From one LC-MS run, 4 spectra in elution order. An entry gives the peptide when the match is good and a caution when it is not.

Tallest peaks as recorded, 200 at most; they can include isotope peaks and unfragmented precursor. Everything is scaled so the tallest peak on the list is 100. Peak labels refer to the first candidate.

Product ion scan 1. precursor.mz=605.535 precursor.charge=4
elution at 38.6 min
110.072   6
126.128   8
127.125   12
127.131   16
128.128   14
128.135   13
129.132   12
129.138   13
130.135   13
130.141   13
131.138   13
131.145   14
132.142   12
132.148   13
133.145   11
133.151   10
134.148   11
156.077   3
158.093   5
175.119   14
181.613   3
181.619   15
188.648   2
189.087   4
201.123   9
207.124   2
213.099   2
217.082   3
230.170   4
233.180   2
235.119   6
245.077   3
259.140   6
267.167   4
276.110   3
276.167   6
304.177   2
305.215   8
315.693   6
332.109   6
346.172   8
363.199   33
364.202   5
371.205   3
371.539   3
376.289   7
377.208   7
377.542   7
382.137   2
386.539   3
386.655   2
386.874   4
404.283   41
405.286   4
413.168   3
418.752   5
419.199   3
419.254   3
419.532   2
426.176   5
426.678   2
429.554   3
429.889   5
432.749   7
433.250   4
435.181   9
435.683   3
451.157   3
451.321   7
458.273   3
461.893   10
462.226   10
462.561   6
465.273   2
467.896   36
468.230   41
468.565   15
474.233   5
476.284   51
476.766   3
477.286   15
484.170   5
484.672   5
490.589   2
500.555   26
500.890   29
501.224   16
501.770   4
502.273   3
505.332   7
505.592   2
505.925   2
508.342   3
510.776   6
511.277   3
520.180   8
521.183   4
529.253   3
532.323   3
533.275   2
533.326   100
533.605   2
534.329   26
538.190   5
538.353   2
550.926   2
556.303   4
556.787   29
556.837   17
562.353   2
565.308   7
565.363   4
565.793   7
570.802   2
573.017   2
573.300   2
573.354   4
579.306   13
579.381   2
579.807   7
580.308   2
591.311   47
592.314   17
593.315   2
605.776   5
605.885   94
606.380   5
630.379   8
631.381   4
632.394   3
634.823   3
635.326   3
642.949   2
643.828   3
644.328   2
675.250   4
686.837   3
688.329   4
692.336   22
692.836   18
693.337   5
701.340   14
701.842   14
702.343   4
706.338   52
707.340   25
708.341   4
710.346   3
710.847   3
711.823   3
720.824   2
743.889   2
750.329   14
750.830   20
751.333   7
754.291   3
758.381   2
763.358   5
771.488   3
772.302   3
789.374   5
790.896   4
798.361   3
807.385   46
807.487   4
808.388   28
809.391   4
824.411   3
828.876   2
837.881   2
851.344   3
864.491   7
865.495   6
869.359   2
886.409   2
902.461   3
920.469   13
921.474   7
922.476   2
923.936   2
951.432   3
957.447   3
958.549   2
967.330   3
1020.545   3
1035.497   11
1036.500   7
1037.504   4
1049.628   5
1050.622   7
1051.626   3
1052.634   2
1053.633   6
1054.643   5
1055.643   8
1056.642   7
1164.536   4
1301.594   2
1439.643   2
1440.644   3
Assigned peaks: Imm-H = 110.07, tag reporter = 126.13, tag reporter = 127.13, tag reporter = 127.13, tag reporter = 128.13, tag reporter = 128.14, tag reporter = 129.13, tag reporter = 129.14, tag reporter = 130.14, tag reporter = 130.14, tag reporter = 131.14, tag reporter = 131.15, tag reporter = 132.14, tag reporter = 132.15, tag reporter = 133.15, tag reporter = 133.15, tag reporter = 134.15, y(1)-NH3 = 158.09, y(1) = 175.12, internal ST = 189.09, internal LS = 201.12, internal PH-CO = 207.12, internal TD = 217.08, internal PH = 235.12, internal ED = 245.08, y(2)-NH3 = 259.14, y(2) = 276.17, intact tag = 305.22, internal TDD = 332.11, y(3)-NH3 = 346.17, y(3) = 363.20, y(3) M+1 = 364.20, a(1) = 376.29, internal HED = 382.14, b(1) = 404.28, b(1) M+1 = 405.29, b(8)(3+) = 419.20, b(8)(3+) M+1 = 419.53, b(5)(2+) = 432.75, b(5)(2+) M+1 = 433.25, y(4)-H2O = 458.27, y(4) = 476.28, y(4) M+1 = 477.29, b(10)(3+) = 500.56, b(10)(3+) M+1 = 500.89, b(10)(3+) M+2 = 501.22, a(2) = 505.33, b(7)-H3PO4(2+) = 510.78, b(7)-H3PO4(2+) M+1 = 511.28, b(2) = 533.33, b(2) M+1 = 534.33, y(5)-H2O = 573.30, b(8)-H3PO4(2+) = 579.31, b(8)-H3PO4(2+) M+1 = 579.81, b(8)-H3PO4(2+) M+2 = 580.31, y(5) = 591.31, y(5) M+1 = 592.31, y(5) M+2 = 593.32, b(3) = 630.38, b(3) M+1 = 631.38, b(9)-H3PO4(2+) = 643.83, b(9)-H3PO4(2+) M+1 = 644.33, y(6)-H2O = 688.33, b(10)-H3PO4(2+) = 701.34, b(10)-H3PO4(2+) M+1 = 701.84, b(10)-H3PO4(2+) M+2 = 702.34, y(6) = 706.34, y(6) M+1 = 707.34, y(6) M+2 = 708.34, b(10)(2+) = 750.33, b(10)(2+) M+1 = 750.83, b(10)(2+) M+2 = 751.33, y(7)-H2O = 789.37, y(7) = 807.39, y(7) M+1 = 808.39, y(7) M+2 = 809.39, b(5) = 864.49, b(5) M+1 = 865.50, y(8)-H2O = 902.46, y(8) = 920.47, y(8) M+1 = 921.47, y(8) M+2 = 922.48, b(7)-H3PO4 = 1020.55, y(9) = 1035.50, y(9) M+1 = 1036.50, y(9) M+2 = 1037.50, y(10) = 1164.54, y(11) = 1301.59
Ranked matches:
  [TMTpro]-VEPPHSS[Phospho]HEDLTDDLSTR, probability 0.50
  [TMTpro]-VEPPHS[Phospho]SHEDLTDDLSTR, probability 0.45
The site of the modification is ambiguous.
From protein: Transmembrane protein 94 (Tmem94, Q7TSH8)
Observed mass: 2418.111 Da

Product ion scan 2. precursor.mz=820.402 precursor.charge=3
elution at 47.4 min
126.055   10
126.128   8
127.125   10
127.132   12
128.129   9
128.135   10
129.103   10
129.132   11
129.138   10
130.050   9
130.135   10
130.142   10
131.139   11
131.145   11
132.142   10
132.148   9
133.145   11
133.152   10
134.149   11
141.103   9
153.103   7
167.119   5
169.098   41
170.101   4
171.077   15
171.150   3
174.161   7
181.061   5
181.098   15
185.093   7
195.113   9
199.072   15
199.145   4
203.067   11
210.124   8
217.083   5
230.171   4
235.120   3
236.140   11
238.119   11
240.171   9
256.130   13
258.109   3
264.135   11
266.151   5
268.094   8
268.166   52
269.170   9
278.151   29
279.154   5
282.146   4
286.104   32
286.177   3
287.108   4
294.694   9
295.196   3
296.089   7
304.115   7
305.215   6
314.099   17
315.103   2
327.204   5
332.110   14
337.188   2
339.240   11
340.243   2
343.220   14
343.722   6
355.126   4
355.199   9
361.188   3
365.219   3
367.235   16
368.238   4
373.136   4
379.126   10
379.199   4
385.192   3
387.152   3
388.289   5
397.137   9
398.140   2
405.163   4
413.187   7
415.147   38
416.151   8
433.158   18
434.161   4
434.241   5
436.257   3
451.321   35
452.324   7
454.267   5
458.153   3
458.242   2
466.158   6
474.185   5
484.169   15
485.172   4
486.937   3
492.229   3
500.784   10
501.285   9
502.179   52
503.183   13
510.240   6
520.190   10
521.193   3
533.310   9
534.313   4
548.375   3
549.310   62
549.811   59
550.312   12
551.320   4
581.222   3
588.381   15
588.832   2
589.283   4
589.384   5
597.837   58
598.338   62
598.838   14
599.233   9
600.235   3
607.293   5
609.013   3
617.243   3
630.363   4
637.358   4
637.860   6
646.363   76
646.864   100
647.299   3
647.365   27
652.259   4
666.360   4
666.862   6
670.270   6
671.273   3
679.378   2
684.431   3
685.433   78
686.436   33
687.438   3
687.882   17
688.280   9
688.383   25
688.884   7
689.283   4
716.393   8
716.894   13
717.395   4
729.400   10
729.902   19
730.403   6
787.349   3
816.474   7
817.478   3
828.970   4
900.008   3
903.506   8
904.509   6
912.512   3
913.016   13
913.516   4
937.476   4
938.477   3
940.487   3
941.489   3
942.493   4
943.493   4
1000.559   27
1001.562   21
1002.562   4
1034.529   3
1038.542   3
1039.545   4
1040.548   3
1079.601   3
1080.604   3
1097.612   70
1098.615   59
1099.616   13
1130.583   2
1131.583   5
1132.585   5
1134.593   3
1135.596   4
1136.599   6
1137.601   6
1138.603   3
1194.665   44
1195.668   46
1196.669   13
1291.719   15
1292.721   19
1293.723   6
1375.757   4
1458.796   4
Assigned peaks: tag reporter = 126.13, tag reporter = 127.13, tag reporter = 127.13, tag reporter = 128.13, tag reporter = 128.14, tag reporter = 129.13, tag reporter = 129.14, tag reporter = 130.14, tag reporter = 130.14, tag reporter = 131.14, tag reporter = 131.15, tag reporter = 132.14, tag reporter = 132.15, tag reporter = 133.15, tag reporter = 133.15, tag reporter = 134.15, internal PA-CO = 141.10, internal PP-CO = 167.12, internal PA = 169.10, internal PA M+1 = 170.10, internal VV-CO = 171.15, internal SP = 185.09, internal PP = 195.11, b(2)-H2O = 199.07, internal VV = 199.15, internal SD = 203.07, b(2) = 217.08, internal PH = 235.12, internal SPA-H2O = 238.12, internal SPA = 256.13, internal PPS-H2O = 264.14, internal PAV = 268.17, internal PAV M+1 = 269.17, internal PPS = 282.15, y(2)-NH3(2+) = 286.18, y(2)(2+) = 294.69, y(2)(2+) M+1 = 295.20, a(3) = 304.12, intact tag = 305.22, b(3)-H2O = 314.10, b(3)-H2O M+1 = 315.10, b(3) = 332.11, y(3)(2+) = 343.22, y(3)(2+) M+1 = 343.72, internal SPAV = 355.20, internal PAVV = 367.24, internal PAVV M+1 = 368.24, internal PPPS = 379.20, a(4) = 405.16, internal PPSM = 413.19, b(4)-H2O = 415.15, b(4)-H2O M+1 = 416.15, b(4) = 433.16, b(4) M+1 = 434.16, y(1) = 451.32, y(1) M+1 = 452.32, y(6)(2+) = 500.78, y(6)(2+) M+1 = 501.29, b(5)-H2O = 502.18, b(5)-H2O M+1 = 503.18, internal PPPSM = 510.24, b(5) = 520.19, b(5) M+1 = 521.19, y(7)(2+) = 549.31, y(7)(2+) M+1 = 549.81, y(7)(2+) M+2 = 550.31, y(2) = 588.38, y(8)-H2O(2+) = 588.83, y(2) M+1 = 589.38, y(8)(2+) = 597.84, y(8)(2+) M+1 = 598.34, y(8)(2+) M+2 = 598.84, b(6)-H2O = 599.23, b(6)-H2O M+1 = 600.24, internal PPPPSM = 607.29, b(6) = 617.24, y(9)-H2O(2+) = 637.36, y(9)-H2O(2+) M+1 = 637.86, y(9)(2+) = 646.36, y(9)(2+) M+1 = 646.86, internal PPSMPH = 647.30, y(9)(2+) M+2 = 647.37, b(7)-H2O = 670.27, b(7)-H2O M+1 = 671.27, y(3) = 685.43, y(3) M+1 = 686.44, y(3) M+2 = 687.44, y(10)-H3PO4(2+) = 687.88, b(7) = 688.28, y(10)-H3PO4(2+) M+1 = 688.38, y(10)-H3PO4(2+) M+2 = 688.88, b(7) M+1 = 689.28, b(8) = 787.35, y(4) = 816.47, y(4) M+1 = 817.48, y(5) = 903.51, y(5) M+1 = 904.51, y(6) = 1000.56, y(6) M+1 = 1001.56, y(6) M+2 = 1002.56, y(7)-H2O = 1079.60, y(7)-H2O M+1 = 1080.60, y(7) = 1097.61, y(7) M+1 = 1098.62, y(7) M+2 = 1099.62, y(8) = 1194.67, y(8) M+1 = 1195.67, y(8) M+2 = 1196.67, y(9) = 1291.72, y(9) M+1 = 1292.72, y(9) M+2 = 1293.72
Ranked matches:
  [Acetyl]-SSDTSPAVVTT[Phospho]PPPPSMPHK[TMTpro], probability 0.95
Mods: acetylation on the N-terminus, phosphorylation on T11 and a TMTpro tag on K20
Matched intensity: 77%
From protein: Gamma-adducin (Add3, Q9QYB5)
Observed mass: 2458.184 Da

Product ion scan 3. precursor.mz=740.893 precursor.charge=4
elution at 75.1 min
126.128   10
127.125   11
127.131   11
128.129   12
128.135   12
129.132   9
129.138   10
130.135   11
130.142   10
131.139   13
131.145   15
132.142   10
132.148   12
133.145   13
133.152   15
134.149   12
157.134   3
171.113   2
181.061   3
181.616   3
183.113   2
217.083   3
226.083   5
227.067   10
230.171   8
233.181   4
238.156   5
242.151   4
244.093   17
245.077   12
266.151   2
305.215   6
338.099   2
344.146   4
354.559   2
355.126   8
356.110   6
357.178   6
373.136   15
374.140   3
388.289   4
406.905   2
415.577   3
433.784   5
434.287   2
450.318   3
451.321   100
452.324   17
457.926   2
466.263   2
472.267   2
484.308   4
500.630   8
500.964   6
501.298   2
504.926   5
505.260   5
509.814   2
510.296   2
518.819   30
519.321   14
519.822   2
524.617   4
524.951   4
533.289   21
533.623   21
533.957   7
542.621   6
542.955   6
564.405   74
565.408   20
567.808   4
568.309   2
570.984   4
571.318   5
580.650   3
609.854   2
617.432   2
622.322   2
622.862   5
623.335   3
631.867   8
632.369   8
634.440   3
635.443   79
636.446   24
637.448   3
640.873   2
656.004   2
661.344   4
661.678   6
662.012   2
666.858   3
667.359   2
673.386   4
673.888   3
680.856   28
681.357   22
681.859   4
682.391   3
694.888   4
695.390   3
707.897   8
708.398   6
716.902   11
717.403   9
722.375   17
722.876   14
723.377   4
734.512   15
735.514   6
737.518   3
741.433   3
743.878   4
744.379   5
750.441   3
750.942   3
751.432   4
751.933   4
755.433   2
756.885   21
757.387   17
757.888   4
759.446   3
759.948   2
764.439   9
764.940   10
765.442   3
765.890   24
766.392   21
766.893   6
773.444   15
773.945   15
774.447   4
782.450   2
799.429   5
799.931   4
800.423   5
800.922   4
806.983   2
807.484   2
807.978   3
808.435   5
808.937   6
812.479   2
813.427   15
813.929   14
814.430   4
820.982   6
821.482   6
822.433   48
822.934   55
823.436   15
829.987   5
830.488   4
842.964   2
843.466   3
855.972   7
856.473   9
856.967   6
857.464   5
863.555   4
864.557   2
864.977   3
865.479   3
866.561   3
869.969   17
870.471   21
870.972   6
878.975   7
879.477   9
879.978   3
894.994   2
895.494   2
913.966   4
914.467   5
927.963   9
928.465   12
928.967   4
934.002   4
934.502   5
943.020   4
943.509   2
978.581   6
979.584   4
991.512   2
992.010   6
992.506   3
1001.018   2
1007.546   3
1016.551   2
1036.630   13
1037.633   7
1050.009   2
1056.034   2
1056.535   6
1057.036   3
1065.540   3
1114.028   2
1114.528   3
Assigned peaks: tag reporter = 126.13, tag reporter = 127.13, tag reporter = 127.13, tag reporter = 128.13, tag reporter = 128.14, tag reporter = 129.13, tag reporter = 129.14, tag reporter = 130.14, tag reporter = 130.14, tag reporter = 131.14, tag reporter = 131.15, tag reporter = 132.14, tag reporter = 132.15, tag reporter = 133.15, tag reporter = 133.15, tag reporter = 134.15, internal VA = 171.11, internal DE-CO = 217.08, internal DE-H2O = 227.07, internal IQ = 242.15, internal QD = 244.09, internal DE = 245.08, intact tag = 305.22, internal DEV = 344.15, internal QDE-H2O = 355.13, internal IQD = 357.18, internal QDE = 373.14, internal QDE M+1 = 374.14, b(2)(2+) = 433.78, b(2)(2+) M+1 = 434.29, y(1) = 451.32, y(1) M+1 = 452.32, b(3)(2+) = 484.31, b(4)-H3PO4(2+) = 518.82, b(4)-H3PO4(2+) M+1 = 519.32, b(4)-H3PO4(2+) M+2 = 519.82, y(2) = 564.41, y(2) M+1 = 565.41, b(4)(2+) = 567.81, b(4)(2+) M+1 = 568.31, y(3)-H2O = 617.43, b(6)-H3PO4(2+) = 631.87, b(6)-H3PO4(2+) M+1 = 632.37, y(3) = 635.44, y(3) M+1 = 636.45, y(3) M+2 = 637.45, b(6)(2+) = 680.86, b(6)(2+) M+1 = 681.36, b(6)(2+) M+2 = 681.86, b(7)-H3PO4(2+) = 682.39, b(7)-H2O(2+) = 722.38, b(7)-H2O(2+) M+1 = 722.88, b(7)-H2O(2+) M+2 = 723.38, y(4) = 734.51, y(4) M+1 = 735.51, b(1) = 737.52, b(8)-H3PO4(2+) = 765.89, b(8)-H3PO4(2+) M+1 = 766.39, b(8)-H3PO4(2+) M+2 = 766.89, b(9)-H3PO4(2+) = 822.43, b(9)-H3PO4(2+) M+1 = 822.93, b(9)-H3PO4(2+) M+2 = 823.44, y(5) = 863.56, y(5) M+1 = 864.56, b(2) = 866.56, b(10)-H3PO4(2+) = 878.98, b(10)-H3PO4(2+) M+1 = 879.48, b(10)-H3PO4(2+) M+2 = 879.98, b(10)(2+) = 927.96, b(10)(2+) M+1 = 928.47, b(10)(2+) M+2 = 928.97, y(6) = 978.58, y(6) M+1 = 979.58, b(4)-H3PO4 = 1036.63, b(4)-H3PO4 M+1 = 1037.63, b(13)(2+) = 1114.03, b(13)(2+) M+1 = 1114.53
Ranked matches:
  [TMTpro]-K[TMTpro]ETS[Phospho]PETS[Phospho]LIQDEVALK[TMTpro], probability 0.50
  [TMTpro]-K[TMTpro]ETS[Phospho]PET[Phospho]SLIQDEVALK[TMTpro], probability 0.45
The site of the modification is ambiguous.
From protein: Microtubule-associated protein 2 (Map2, P20357)
Observed mass: 2959.543 Da

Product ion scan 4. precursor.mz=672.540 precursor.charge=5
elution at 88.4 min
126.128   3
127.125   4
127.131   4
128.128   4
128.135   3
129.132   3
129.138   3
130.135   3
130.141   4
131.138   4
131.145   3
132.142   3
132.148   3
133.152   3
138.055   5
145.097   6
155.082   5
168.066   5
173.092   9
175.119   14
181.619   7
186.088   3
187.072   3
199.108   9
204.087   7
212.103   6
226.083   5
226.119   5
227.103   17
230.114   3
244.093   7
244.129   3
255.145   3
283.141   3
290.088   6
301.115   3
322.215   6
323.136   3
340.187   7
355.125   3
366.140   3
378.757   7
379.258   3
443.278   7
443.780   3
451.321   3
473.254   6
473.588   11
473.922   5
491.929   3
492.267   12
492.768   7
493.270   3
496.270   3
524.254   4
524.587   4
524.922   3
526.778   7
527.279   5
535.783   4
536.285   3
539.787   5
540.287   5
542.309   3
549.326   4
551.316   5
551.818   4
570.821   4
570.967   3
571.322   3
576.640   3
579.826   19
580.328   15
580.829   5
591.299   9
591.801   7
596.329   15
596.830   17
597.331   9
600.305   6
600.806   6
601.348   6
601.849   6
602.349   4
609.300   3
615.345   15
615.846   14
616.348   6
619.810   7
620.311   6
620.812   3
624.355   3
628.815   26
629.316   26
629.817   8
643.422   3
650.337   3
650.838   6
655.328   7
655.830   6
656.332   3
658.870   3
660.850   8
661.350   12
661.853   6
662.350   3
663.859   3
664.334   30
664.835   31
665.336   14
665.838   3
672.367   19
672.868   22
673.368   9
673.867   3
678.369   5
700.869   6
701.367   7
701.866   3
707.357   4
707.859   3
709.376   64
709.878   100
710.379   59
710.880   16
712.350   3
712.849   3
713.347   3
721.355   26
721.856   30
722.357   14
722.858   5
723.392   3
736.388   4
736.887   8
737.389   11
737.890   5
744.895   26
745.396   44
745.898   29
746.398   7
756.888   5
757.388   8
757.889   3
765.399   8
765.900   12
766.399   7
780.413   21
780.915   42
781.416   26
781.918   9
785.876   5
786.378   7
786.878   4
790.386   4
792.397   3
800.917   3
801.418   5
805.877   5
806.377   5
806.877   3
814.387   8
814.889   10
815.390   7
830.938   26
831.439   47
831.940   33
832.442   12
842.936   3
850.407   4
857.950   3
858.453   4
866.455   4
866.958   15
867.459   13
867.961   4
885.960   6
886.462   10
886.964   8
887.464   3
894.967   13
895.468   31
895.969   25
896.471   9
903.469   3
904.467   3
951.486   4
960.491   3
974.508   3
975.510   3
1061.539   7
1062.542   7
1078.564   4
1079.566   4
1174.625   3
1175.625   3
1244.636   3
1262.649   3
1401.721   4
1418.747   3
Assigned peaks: tag reporter = 126.13, tag reporter = 127.13, tag reporter = 127.13, tag reporter = 128.13, tag reporter = 128.14, tag reporter = 129.13, tag reporter = 129.14, tag reporter = 130.14, tag reporter = 130.14, tag reporter = 131.14, tag reporter = 131.15, tag reporter = 132.14, tag reporter = 132.15, tag reporter = 133.15, internal AT-CO = 145.10, internal AT-H2O = 155.08, internal AT = 173.09, y(1) = 175.12, internal AN = 186.09, internal EG = 187.07, internal PE-CO = 199.11, internal GAT-H2O = 212.10, internal NE-H2O = 226.08, internal ATA-H2O = 226.12, internal PE = 227.10, internal GAT = 230.11, internal NE = 244.09, internal ATA = 244.13, internal NEG = 301.12, b(3)-H3PO4(2+) = 322.22, internal PEL = 340.19, b(4)-H3PO4(2+) = 378.76, b(4)-H3PO4(2+) M+1 = 379.26, b(5)-H3PO4(2+) = 443.28, b(5)-H3PO4(2+) M+1 = 443.78, y(12)(3+) = 473.25, b(5)(2+) = 492.27, b(5)(2+) M+1 = 492.77, b(5)(2+) M+2 = 493.27, y(8)(2+) = 496.27, b(6)-H2O(2+) = 526.78, b(6)-H2O(2+) M+1 = 527.28, b(6)(2+) = 535.78, b(6)(2+) M+1 = 536.29, y(9)(2+) = 539.79, y(9)(2+) M+1 = 540.29, y(4) = 549.33, b(7)-H3PO4(2+) = 551.32, b(7)-H3PO4(2+) M+1 = 551.82, b(8)-H3PO4(2+) = 579.83, b(8)-H3PO4(2+) M+1 = 580.33, b(8)-H3PO4(2+) M+2 = 580.83, b(7)-H2O(2+) = 591.30, b(7)-H2O(2+) M+1 = 591.80, y(10)(2+) = 596.33, y(10)(2+) M+1 = 596.83, y(10)(2+) M+2 = 597.33, b(7)(2+) = 600.31, b(7)(2+) M+1 = 600.81, b(9)-H3PO4(2+) = 615.35, b(9)-H3PO4(2+) M+1 = 615.85, b(9)-H3PO4(2+) M+2 = 616.35, b(8)-H2O(2+) = 619.81, b(8)-H2O(2+) M+1 = 620.31, b(8)-H2O(2+) M+2 = 620.81, b(8)(2+) = 628.82, b(8)(2+) M+1 = 629.32, b(8)(2+) M+2 = 629.82, b(3)-H3PO4 = 643.42, b(9)-H2O(2+) = 655.33, b(9)-H2O(2+) M+1 = 655.83, b(9)-H2O(2+) M+2 = 656.33, y(11)(2+) = 660.85, y(11)(2+) M+1 = 661.35, y(11)(2+) M+2 = 661.85, y(11)(2+) M+3 = 662.35, b(9)(2+) = 664.33, b(9)(2+) M+1 = 664.84, b(9)(2+) M+2 = 665.34, b(9)(2+) M+3 = 665.84, y(5) = 678.37, y(12)-NH3(2+) = 700.87, y(12)-NH3(2+) M+1 = 701.37, y(12)-NH3(2+) M+2 = 701.87, y(12)(2+) = 709.38, y(12)(2+) M+1 = 709.88, y(12)(2+) M+2 = 710.38, y(12)(2+) M+3 = 710.88, b(10)-H2O(2+) = 712.35, b(10)-H2O(2+) M+1 = 712.85, b(10)-H2O(2+) M+2 = 713.35, b(10)(2+) = 721.36, b(10)(2+) M+1 = 721.86, b(10)(2+) M+2 = 722.36, b(10)(2+) M+3 = 722.86, b(3)-H2O = 723.39, y(13)-NH3(2+) = 736.39, b(11)-H3PO4(2+) = 736.89, b(11)-H3PO4(2+) M+1 = 737.39, b(11)-H3PO4(2+) M+2 = 737.89, y(13)(2+) = 744.90, y(13)(2+) M+1 = 745.40, y(13)(2+) M+2 = 745.90, y(13)(2+) M+3 = 746.40, b(12)-H3PO4(2+) = 765.40, b(12)-H3PO4(2+) M+1 = 765.90, b(12)-H3PO4(2+) M+2 = 766.40, y(14)(2+) = 780.41, b(11)(2+) = 785.88, b(11)(2+) M+1 = 786.38, b(11)(2+) M+2 = 786.88, y(6)-NH3 = 790.39, b(13)-H3PO4(2+) = 800.92, b(13)-H3PO4(2+) M+1 = 801.42, b(12)-NH3(2+) = 805.88, b(12)-NH3(2+) M+1 = 806.38, b(12)-NH3(2+) M+2 = 806.88, b(12)(2+) = 814.39, b(12)(2+) M+1 = 814.89, b(12)(2+) M+2 = 815.39, y(15)(2+) = 830.94, y(15)(2+) M+1 = 831.44, y(15)(2+) M+2 = 831.94, y(15)(2+) M+3 = 832.44, y(16)-NH3(2+) = 857.95, y(16)-NH3(2+) M+1 = 858.45, y(16)(2+) = 866.46, y(17)-H2O(2+) = 885.96, y(17)-NH3(2+) = 886.46, y(17)-NH3(2+) M+1 = 886.96, y(17)-NH3(2+) M+2 = 887.46, y(17)(2+) = 894.97, y(7)-NH3 = 903.47, y(7)-NH3 M+1 = 904.47, y(8)-NH3 = 974.51, y(8)-NH3 M+1 = 975.51, y(9)-NH3 = 1061.54, y(9)-NH3 M+1 = 1062.54, y(9) = 1078.56, y(9) M+1 = 1079.57, y(10)-NH3 = 1174.63, y(10)-NH3 M+1 = 1175.63
Ranked matches:
  [TMTpro]-RLS[Phospho]LESEGANEGATAAPELSALEEAFRR, probability 0.99
Mods: a TMTpro tag on the N-terminus and phosphorylation on S3
Matched intensity: 77%
From protein: Tubulin polymerization-promoting protein (Tppp, Q7TQD2)
Observed mass: 3357.664 Da

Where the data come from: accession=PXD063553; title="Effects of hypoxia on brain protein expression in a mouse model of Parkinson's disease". The specimen is from Mus musculus. Sample details: strain: C57BL/6J; material: substantia nigra; extract: phosphopeptide enrichment (Fe-NTA); method: TMTpro multiplex, Orbitrap LC-MS/MS; mixed conditions: alpha-synuclein monomer or preformed fibril injection, normoxia (21% oxygen) or hypoxia (11% oxygen). The peptides come from proteins digested with trypsin. Precursors were fragmented using HCD.